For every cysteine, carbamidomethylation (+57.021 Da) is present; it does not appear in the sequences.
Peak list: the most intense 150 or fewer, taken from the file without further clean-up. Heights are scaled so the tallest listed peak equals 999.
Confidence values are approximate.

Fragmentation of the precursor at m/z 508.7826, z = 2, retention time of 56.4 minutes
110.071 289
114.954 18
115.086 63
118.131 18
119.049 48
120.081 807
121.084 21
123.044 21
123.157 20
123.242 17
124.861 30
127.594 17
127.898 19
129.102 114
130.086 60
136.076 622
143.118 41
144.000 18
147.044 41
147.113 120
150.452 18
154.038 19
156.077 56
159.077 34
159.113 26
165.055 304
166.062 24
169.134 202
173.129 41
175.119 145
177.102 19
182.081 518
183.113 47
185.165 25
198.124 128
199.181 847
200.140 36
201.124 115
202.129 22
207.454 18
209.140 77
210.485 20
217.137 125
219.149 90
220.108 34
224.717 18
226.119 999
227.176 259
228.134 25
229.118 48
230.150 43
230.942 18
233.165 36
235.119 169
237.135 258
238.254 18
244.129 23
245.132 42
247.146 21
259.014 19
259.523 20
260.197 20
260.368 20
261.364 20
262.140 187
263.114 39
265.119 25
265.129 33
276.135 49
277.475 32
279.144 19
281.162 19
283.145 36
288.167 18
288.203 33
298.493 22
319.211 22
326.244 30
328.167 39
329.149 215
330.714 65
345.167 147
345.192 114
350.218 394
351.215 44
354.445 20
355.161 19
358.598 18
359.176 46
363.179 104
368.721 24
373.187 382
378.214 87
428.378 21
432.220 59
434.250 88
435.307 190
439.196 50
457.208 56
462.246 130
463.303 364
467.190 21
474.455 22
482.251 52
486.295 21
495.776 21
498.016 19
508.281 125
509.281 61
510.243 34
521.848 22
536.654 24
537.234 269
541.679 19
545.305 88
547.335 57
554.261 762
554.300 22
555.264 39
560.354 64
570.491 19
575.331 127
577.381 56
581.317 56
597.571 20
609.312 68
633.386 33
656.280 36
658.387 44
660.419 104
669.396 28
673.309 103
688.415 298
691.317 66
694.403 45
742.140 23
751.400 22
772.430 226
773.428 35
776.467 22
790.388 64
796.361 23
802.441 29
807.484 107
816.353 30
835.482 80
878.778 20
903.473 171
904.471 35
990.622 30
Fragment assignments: 110.071 [imm(H)] | 120.081 [imm(F)] | 121.084 [imm(F) isotope] | 136.076 [imm(Y)] | 182.081 [y_1+] | 198.124 [int. PQ-CO] | 199.181 [a_2+] | 209.140 [int. VH-CO] | 226.119 [int. PQ] | 227.176 [b_2+] | 235.119 [int. HP] | 237.135 [int. VH] | 276.135 [int. QF] | 326.244 [b_3+] | 329.149 [y_2+] | 350.218 [int. IVH] | 363.179 [int. HPQ] | 373.187 [int. PQF] | 435.307 [a_4+] | 439.196 [y_3-H2O+] | 457.208 [y_3+] | 462.246 [int. VHPQ] | 463.303 [b_4+] | 510.243 [int. HPQF] | 537.234 [y_4-NH3+] | 554.261 [y_4+] | 555.264 [y_4+ isotope] | 560.354 [b_5+] | 660.419 [a_6+] | 688.415 [b_6+] | 691.317 [y_5+] | 790.388 [y_6+] | 807.484 [a_7+] | 835.482 [b_7+] | 903.473 [y_7+] | 904.471 [y_7+ isotope]
Shortlist: {"IIVHPQFY": 0.99}
Monoisotopic mass: 1015.5491 Da | Error: +1.5 ppm | Matched intensity: 63% | Bonds covered: 7 of 7 | Measured neutral mass: 1015.551 Da

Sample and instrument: Sample source (organism): Homo sapiens. Sample conditions: clinical group: histologically normal; time: adult; material: urinary bladder; extract: basic reversed-phase peptide fractionation; method: basic reversed-phase fractionation, LTQ Orbitrap Elite; fraction: 02. Fragmentation was done with HCD.